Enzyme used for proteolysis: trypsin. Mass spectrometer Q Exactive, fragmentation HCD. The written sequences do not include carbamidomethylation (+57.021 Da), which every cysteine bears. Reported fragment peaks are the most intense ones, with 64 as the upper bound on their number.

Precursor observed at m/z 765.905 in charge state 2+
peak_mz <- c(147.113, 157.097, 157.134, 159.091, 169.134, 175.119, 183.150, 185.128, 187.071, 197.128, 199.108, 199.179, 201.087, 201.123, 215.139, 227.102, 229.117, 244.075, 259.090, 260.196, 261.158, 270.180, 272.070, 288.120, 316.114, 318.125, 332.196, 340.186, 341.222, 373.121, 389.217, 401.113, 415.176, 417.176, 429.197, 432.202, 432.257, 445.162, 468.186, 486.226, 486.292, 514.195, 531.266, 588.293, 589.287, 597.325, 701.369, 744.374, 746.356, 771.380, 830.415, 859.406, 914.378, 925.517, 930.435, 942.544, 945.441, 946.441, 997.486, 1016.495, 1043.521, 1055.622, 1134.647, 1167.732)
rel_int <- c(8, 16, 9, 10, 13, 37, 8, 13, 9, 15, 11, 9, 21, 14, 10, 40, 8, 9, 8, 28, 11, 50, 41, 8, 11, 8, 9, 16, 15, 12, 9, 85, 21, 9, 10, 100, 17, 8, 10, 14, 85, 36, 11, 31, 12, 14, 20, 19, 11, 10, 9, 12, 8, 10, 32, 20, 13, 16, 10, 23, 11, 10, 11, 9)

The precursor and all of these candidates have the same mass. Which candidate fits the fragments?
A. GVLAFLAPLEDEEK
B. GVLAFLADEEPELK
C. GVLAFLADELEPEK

Answer: B

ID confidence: 99%
Assignments: 486.292 [y4], 270.180 [b3], 930.435 [y8], 260.196 [y2], 744.374 [y6], 157.097 [b2], 340.186 [int. PEL], 341.222 [b4], 597.325 [y5-H2O], 859.406 [y7], 316.114 [int. ADE], 1043.521 [y9], 429.197 [int. LADE], 332.196 [int. LAF], 147.113 [y1]